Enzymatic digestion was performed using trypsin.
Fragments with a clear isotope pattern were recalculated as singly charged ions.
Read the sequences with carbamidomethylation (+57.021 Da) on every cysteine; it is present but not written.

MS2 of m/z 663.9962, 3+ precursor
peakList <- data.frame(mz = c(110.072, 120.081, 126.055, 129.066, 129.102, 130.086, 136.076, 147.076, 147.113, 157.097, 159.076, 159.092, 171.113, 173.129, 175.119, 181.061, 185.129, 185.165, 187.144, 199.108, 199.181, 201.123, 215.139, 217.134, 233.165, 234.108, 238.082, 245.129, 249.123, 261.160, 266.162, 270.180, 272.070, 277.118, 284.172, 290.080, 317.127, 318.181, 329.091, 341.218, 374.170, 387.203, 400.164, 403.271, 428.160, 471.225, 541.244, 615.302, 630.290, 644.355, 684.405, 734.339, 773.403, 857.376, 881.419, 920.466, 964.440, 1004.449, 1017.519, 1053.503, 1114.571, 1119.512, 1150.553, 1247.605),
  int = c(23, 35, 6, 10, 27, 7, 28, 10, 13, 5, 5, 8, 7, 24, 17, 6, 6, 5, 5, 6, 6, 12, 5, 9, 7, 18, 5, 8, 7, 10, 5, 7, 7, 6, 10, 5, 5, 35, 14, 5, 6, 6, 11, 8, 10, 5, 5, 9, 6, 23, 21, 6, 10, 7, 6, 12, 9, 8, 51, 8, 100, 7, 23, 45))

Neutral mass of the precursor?
1988.967 Da. Working: subtract the proton mass 1.00728 from the m/z, then multiply by 3.

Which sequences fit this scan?
1) ECGVLAIPPTAFYSAEHK, almost certain

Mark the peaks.
147.113,y1
284.172,y2
881.419,y7
1053.503,y9
1150.553,y10
1247.605,y11
290.080,b2
630.290,b6
129.102,y1-H2O
130.086,y1-NH3
266.162,y2-H2O
615.302,y11-H2O^2
272.070,b2-H2O
329.091,b3-H2O
428.160,b4-H2O
541.244,b5-H2O
270.180,internal GVL
317.127,internal CGV
341.218,internal GVLA
110.072,imm. H
120.081,imm. F
136.076,imm. Y

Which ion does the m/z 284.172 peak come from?
The ion y2 gives the peak at m/z 284.172; it corresponds to the last 2 residues (HK), charge 1+.

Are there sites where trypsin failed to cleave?
No, none.

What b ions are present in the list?
b2 and b6.

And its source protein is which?
Kynurenine aminotransferase isoform X1 (LOC118262534, A0A9R0EF31, Spodoptera frugiperda), residues 411 to 428; it is shared, with other genes numbering 1.